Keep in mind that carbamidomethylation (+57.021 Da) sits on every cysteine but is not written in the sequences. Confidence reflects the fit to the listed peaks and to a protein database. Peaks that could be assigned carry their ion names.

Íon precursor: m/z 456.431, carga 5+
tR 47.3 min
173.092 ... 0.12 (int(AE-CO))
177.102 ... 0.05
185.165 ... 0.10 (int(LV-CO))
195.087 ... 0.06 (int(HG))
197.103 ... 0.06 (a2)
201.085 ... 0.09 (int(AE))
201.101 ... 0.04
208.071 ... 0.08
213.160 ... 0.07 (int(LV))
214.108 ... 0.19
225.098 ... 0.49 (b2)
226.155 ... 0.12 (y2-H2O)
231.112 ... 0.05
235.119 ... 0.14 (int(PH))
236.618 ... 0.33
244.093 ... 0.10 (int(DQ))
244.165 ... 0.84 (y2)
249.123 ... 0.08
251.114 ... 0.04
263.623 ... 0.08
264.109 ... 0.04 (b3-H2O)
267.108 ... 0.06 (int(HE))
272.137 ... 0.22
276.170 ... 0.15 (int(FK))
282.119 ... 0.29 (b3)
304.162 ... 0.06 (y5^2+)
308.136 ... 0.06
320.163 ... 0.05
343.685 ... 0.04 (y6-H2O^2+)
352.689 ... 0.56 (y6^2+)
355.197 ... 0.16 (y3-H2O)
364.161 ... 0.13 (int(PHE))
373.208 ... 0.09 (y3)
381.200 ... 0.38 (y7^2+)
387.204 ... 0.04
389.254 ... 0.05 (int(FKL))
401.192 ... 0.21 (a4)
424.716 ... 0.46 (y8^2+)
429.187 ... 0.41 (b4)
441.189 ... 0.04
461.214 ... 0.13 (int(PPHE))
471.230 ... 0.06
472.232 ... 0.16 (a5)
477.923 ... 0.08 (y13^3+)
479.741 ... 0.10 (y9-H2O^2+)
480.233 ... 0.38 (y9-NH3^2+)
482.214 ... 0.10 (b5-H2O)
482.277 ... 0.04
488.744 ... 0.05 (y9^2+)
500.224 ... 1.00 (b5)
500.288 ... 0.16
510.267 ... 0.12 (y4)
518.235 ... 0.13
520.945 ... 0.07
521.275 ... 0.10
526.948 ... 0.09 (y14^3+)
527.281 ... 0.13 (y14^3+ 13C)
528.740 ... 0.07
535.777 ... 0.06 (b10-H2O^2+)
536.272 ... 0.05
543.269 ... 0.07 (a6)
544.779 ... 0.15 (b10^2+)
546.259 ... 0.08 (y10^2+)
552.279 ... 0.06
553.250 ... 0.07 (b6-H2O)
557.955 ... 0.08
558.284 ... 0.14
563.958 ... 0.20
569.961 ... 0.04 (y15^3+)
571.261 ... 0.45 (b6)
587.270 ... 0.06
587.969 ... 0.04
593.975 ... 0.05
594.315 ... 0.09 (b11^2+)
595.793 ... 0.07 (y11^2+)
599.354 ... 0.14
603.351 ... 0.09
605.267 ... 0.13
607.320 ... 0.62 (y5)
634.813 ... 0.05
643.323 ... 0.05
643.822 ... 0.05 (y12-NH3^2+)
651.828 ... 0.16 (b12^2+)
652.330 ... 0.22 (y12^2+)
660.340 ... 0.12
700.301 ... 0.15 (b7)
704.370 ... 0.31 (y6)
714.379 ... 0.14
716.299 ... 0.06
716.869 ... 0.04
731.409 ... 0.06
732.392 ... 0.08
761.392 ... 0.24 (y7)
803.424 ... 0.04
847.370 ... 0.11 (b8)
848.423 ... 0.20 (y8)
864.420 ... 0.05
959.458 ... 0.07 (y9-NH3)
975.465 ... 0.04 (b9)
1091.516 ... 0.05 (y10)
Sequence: SHGFAAEFKLVDQSGPPHEPK (99%)
Modified residues: none
Share of listed intensity explained: 75%
Cleavages seen: 18 of 20
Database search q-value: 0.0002
Source protein: Double-stranded RNA-specific adenosine deaminase (ADAR, P55265)
Position in protein: 737-757
Species: Homo sapiens
Order not shown by the fragments: S1-H2, P20-K21

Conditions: Taxon: Homo sapiens. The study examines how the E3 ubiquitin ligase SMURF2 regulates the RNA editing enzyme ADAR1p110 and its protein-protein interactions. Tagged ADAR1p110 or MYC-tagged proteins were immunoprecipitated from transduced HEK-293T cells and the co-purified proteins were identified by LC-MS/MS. Sample conditions: strain: HEK-293T; material: cells. Digestion: trypsin. Acquired on Q Exactive with HCD.